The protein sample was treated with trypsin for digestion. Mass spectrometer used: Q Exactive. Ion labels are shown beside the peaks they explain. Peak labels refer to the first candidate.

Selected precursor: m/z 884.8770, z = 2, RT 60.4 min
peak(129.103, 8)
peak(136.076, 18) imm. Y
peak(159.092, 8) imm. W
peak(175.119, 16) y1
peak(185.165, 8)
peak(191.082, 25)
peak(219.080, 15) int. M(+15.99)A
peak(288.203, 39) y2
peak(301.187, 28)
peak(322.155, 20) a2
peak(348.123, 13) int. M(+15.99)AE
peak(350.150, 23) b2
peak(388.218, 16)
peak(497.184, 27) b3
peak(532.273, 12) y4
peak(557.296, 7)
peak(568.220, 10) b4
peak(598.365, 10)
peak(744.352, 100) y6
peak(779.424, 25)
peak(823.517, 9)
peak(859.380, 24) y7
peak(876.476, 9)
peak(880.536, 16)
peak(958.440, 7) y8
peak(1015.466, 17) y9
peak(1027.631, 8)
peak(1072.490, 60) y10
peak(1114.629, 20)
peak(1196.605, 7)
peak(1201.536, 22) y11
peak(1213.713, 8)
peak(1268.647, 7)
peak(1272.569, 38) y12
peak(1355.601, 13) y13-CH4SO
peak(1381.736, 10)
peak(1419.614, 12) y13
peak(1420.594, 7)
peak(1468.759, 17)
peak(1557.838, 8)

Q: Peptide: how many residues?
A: 15 residues long.

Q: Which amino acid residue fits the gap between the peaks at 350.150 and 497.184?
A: The gap comes to 147.034. The residue that fits is methionine (M) with oxidation, residue mass 147.035.

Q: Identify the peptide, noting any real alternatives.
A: YWM(+15.99)AEGGVDPDEDLR (almost certain, 99%)

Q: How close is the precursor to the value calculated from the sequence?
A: The error is -0.9 ppm relative to the theoretical m/z of 884.8778.

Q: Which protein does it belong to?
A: Nitrate transporter (EHO51_13510, A0A3G8M7D6, Methylocystis rosea), residues 151 to 165 (shared; other genes: 1).

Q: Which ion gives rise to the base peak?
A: The m/z 744.352 peak is y6, meaning the last 6 residues (PDEDLR), charge 1+.

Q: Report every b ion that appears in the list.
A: b2, b3 and b4.